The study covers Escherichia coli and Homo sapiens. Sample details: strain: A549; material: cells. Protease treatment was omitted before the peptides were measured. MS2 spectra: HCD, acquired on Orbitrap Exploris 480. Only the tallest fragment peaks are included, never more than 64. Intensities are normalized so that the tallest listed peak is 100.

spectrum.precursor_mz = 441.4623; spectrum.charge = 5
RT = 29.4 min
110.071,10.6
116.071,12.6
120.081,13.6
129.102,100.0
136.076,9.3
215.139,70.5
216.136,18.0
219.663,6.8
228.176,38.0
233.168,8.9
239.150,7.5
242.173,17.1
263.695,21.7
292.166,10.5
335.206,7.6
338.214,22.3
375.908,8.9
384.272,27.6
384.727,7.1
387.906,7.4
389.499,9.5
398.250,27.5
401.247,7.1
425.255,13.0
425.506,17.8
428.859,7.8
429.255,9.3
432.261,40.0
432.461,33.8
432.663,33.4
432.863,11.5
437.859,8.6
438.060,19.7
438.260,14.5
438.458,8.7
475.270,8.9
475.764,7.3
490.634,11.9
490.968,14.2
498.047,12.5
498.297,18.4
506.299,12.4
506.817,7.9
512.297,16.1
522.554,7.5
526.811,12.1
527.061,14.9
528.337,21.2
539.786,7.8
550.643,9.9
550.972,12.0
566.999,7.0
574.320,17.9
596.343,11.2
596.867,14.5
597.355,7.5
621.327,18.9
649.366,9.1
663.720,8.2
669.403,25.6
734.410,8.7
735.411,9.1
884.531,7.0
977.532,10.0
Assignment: VRKVADSKKLESKLDYKPV
Chance of being right: 0.99
Formula: C99H171N27O29
Mass error: +0.7 ppm
Source protein: 26S proteasome regulatory subunit 10B (PSMC6, P62333)
Location: 371-389
Species: Homo sapiens
Peak annotations: b2-NH3++ 120.081 | immonium Y 136.076 | y2+ 215.139 | b4-H2O++ 233.168 | b2-NH3+ 239.150 | b4++ 242.173 | b6++ 335.206 | b9+++ 338.214 | b10+++ 375.908 | b3+ 384.272 | precursor-H2O^5 437.859 | precursor-NH3^5 438.060 | precursor-NH3^5 13C 438.260 | precursor-NH3^5 13C2 438.458 | y8++ 475.270 | b13+++ 490.634 | b13+++ 13C 490.968 | b9-NH3++ 498.297 | y4+ 506.299 | b9++ 506.817 | y13+++ 512.297 | y9++ 539.786 | y14+++ 550.643 | y14+++ 13C 550.972 | y15+++ 574.320 | y10++ 596.343 | y5+ 621.327 | b17+++ 663.720 | b6+ 669.403 | y6+ 734.410 | b8+ 884.531